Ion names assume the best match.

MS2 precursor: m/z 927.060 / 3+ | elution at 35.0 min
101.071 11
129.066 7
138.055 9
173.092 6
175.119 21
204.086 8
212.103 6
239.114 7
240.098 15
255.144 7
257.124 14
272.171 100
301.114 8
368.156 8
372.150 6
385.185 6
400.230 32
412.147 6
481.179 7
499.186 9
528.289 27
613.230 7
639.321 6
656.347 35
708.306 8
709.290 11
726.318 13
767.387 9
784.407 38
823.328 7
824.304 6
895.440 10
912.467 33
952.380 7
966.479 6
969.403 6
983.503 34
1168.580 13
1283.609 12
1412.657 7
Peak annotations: 272.171 = y2 | 784.407 = y6 | 656.347 = y5 | 983.503 = y8 | 912.467 = y7 | 400.230 = y3 | 528.289 = y4 | 175.119 = y1 | 257.124 = internal QQ | 726.318 = b10-98 | 1168.580 = y10 | 1283.609 = y11 | 101.071 = Q immonium | 895.440 = y7-17 | 767.387 = y6-17 | 499.186 = b8-98 | 301.114 = internal DGQ | 613.230 = b9-98 | 1412.657 = y12 | 255.144 = y2-17 | 173.092 = internal TA | 372.150 = internal NEQ | 385.185 = internal QQQ | 966.479 = y8-17 | 639.321 = y5-17 | 969.403 = b12-98
Ranking:
#1 GGGGGS[+79.9663]GSNLNEQTAEDGQAQQQQQPR: 50%
#2 GGGGGSGS[+79.9663]NLNEQTAEDGQAQQQQQPR: 40%
Neutral mass: 2778.158 Da

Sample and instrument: Material from Drosophila melanogaster was analysed. Proteolytic enzyme: trypsin. Instrument used: Q Exactive. Fragmentation used: HCD.